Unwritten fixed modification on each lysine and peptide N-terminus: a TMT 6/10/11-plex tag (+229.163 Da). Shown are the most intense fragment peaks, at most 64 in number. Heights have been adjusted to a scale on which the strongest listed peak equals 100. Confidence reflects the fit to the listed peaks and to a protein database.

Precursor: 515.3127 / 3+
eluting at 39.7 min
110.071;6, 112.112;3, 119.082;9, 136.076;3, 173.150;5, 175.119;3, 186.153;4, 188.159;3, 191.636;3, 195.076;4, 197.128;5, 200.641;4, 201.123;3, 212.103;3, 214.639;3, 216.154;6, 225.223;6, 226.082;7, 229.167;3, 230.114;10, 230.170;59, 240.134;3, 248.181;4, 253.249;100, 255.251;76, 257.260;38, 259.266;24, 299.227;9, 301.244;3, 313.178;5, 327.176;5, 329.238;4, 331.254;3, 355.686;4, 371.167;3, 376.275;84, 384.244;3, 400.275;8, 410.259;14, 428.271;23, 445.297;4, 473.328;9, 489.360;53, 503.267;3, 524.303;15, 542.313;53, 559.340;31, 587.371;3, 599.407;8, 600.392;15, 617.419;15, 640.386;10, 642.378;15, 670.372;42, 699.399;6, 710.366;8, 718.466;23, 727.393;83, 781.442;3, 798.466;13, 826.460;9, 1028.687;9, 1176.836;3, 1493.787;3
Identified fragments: 376.28 -> y1 | 489.36 -> y2 | 617.42 -> y3 | 718.47 -> y4 | 428.27 -> b2 | 542.31 -> b3 | 670.37 -> b4 | 727.39 -> b5 | 826.46 -> b6 | 599.41 -> y3-H2O | 600.39 -> y3-NH3 | 410.26 -> b2-H2O | 524.30 -> b3-H2O | 710.37 -> b5-NH3 | 299.23 -> a1 | 400.28 -> a2 | 642.38 -> a4 | 699.40 -> a5 | 798.47 -> a6 | 201.12 -> int(VT) | 212.10 -> int(TQ-H2O) | 230.11 -> int(TQ) | 230.17 -> whole tag
Proposed peptide: PTNQGVTQLK
Certainty: 0.99
Formula: C62[13C]8H120N16[15N]2O20
Calculated mass: 1542.9135 Da
Error: +1.8 ppm
Matched intensity: 57%
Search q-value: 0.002
From protein: Ribosomal protein L15 (KIW84_053305, A0A9D4WQ37)
Observed mass: 1542.916 Da

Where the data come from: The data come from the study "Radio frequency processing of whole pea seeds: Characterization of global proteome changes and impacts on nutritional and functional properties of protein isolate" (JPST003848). Sampled organism(s): Lathyrus oleraceus subsp. oleraceus. Protease used: trypsin. Mass spectrometer used: Q Exactive.